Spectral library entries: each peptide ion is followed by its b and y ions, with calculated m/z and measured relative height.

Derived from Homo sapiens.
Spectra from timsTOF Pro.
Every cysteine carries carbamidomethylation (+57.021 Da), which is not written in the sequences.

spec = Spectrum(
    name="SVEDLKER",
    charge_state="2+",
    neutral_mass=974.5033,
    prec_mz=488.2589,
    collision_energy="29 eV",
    peakList=[(431.177, 58, "b4"), (432.257, 79, "y3"), (545.341, 66, "y4"), (660.367, 60, "y5"), (789.410, 100, "y6")]
)

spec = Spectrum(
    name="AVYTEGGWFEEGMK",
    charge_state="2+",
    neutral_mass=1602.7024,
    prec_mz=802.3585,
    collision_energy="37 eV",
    peakList=[(334.176, 100, "b3"), (435.224, 58, "b4"), (564.266, 43, "b5"), (593.260, 71, "y5"), (740.328, 25, "y6"), (864.389, 31, "b8"), (926.408, 68, "y7"), (1040.451, 85, "y9"), (1270.541, 19, "y11"), (1433.604, 57, "y12")]
)

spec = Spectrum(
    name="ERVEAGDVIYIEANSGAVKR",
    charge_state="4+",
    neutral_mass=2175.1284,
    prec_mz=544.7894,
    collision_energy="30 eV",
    peakList=[(303.214, 36, "y2"), (309.190, 22, "y6++"), (366.212, 27, "y7++"), (385.219, 22, "b3"), (401.730, 27, "y8++"), (402.282, 27, "y3"), (466.251, 74, "y9++"), (473.319, 15, "y4"), (514.262, 16, "b4"), (522.793, 26, "y10++"), (530.341, 23, "y5"), (585.299, 20, "b5"), (604.325, 24, "y11++"), (617.373, 17, "y6"), (642.321, 26, "b6"), (660.867, 31, "y12++"), (731.416, 27, "y7"), (757.348, 100, "b7"), (802.453, 49, "y8"), (856.416, 73, "b8"), (931.496, 22, "y9"), (969.500, 15, "b9"), (1001.516, 11, "b19++"), (1044.580, 27, "y10"), (1207.643, 16, "y11")]
)

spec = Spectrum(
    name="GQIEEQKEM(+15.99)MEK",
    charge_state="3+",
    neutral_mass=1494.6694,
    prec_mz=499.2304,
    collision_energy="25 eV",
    peakList=[(470.217, 83, "y7++"), (534.739, 65, "y8++"), (554.231, 35, "y4"), (599.260, 66, "y9++"), (655.802, 100, "y10++"), (683.274, 33, "y5"), (811.369, 39, "y6"), (1089.488, 6, "b9"), (1197.513, 14, "y9")]
)